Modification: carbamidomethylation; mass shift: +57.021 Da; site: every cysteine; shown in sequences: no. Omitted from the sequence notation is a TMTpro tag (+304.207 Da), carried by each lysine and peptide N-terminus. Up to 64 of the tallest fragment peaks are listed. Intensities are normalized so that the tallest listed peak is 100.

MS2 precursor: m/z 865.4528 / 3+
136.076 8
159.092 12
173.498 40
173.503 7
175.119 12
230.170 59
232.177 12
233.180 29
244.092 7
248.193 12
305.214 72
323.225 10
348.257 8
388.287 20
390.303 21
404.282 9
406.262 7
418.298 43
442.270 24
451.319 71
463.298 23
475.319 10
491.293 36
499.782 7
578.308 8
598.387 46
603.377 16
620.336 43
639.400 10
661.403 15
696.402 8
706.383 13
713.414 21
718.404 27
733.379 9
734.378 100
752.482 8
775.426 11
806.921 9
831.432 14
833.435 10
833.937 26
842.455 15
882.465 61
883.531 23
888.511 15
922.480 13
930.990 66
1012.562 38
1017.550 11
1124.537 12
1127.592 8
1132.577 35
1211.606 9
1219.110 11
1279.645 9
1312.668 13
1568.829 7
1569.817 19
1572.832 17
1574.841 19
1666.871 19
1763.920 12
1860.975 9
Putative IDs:
1. WENPPPSNAGLEDFERK - confident
Elemental formula: C104[13C]14H178N26[15N]4O35; Theoretical neutral mass: 2593.3422 Da; Error: -2.2 ppm; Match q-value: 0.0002; Precursor neutral mass: 2593.337 Da; Residues the ladder does not order: S7-L11, F14-R16
Annotation: 734.38 -> b3+, 305.21 -> tag ion, 451.32 -> y1+, 930.99 -> y14++, 882.47 -> y13++, 620.34 -> b2+, 491.29 -> b1+, 833.94 -> y12++, 442.27 -> y4++, 463.30 -> a1+, 883.53 -> y4+, 1666.87 -> y12+, 1569.82 -> y11+, 831.43 -> b4+, 922.48 -> y14-NH3++, 706.38 -> a3+, 159.09 -> imm. W, 1763.92 -> y13+, 1860.98 -> y14+, 733.38 -> y10-NH3++, 1279.65 -> b9-H2O+, 1127.59 -> y6+, 244.09 -> internal-EN, 499.78 -> y5++

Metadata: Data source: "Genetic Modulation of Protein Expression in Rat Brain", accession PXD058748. The sample under study is from Rattus norvegicus. Recorded for this sample: material: whole brain. The digestion used trypsin. Which instrument and fragmentation? Orbitrap Fusion and HCD.